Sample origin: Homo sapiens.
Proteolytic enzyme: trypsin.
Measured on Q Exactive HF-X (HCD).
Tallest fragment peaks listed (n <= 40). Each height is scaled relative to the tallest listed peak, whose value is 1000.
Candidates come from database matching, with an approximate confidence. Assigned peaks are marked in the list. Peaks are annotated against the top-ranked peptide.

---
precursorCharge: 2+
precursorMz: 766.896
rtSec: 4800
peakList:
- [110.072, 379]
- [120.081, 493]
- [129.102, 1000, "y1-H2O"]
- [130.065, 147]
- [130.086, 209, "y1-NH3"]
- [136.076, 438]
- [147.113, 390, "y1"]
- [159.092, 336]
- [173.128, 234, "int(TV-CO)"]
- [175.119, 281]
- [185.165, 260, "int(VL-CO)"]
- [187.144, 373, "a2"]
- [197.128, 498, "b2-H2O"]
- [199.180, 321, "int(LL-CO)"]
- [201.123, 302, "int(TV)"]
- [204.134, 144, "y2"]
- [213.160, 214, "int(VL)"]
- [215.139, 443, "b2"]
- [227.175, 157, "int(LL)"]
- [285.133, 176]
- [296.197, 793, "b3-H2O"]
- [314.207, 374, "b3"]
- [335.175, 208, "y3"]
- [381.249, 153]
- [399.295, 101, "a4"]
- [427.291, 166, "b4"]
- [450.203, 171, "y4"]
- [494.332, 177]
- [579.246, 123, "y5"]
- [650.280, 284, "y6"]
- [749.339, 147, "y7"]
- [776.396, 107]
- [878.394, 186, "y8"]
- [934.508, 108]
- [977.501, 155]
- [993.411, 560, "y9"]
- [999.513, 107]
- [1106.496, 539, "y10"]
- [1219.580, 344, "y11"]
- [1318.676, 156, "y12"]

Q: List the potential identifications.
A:
- ITVLLDEVAEDMGK - 99%

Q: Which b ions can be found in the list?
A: b2, b3 and b4.

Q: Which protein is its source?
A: Mucosa-associated lymphoid tissue lymphoma translocation protein 1 (MALT1, Q9UDY8), residues 525 to 538.